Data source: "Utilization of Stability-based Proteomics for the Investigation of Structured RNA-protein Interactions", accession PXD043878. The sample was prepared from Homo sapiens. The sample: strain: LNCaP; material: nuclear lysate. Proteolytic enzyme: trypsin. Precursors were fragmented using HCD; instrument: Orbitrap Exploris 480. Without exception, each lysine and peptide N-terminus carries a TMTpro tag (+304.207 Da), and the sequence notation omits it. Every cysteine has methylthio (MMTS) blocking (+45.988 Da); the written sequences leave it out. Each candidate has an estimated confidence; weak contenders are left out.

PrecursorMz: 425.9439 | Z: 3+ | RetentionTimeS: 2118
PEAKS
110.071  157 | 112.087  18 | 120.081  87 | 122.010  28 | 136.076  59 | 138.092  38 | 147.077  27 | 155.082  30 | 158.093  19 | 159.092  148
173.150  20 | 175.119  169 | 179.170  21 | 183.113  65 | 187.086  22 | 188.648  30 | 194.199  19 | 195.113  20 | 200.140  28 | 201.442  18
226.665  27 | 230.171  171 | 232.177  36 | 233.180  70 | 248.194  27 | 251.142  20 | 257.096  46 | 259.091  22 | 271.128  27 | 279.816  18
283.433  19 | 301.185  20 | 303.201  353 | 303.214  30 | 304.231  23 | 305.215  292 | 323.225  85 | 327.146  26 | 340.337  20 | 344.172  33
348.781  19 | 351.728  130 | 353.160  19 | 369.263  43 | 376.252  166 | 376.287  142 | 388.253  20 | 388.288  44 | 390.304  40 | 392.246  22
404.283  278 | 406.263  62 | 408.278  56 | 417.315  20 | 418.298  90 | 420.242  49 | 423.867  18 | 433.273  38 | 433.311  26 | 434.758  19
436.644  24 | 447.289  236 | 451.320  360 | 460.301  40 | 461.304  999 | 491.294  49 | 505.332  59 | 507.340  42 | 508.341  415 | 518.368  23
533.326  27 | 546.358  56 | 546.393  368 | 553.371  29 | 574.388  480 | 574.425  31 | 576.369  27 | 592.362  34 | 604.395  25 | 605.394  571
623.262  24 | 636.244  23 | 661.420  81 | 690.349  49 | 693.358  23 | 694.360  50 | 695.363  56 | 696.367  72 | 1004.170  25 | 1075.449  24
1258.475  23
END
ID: VGLPPGK
Match probability: 98%
Close rivals: -
Modifications: only the fixed ones
Formula: C47[13C]14H104N10[15N]4O14
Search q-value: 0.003
Measured neutral mass: 1274.810 Da
Fragment matches: y1 = 451.320, y2 = 508.341, y3 = 605.394, y3^2 = 303.201, y4^2 = 351.728, b1 = 404.283, b2 = 461.304, b3 = 574.388, a1 = 376.287, a2 = 433.311, a3 = 546.393, PG internal = 155.082, PP internal = 195.113, tag ion = 305.215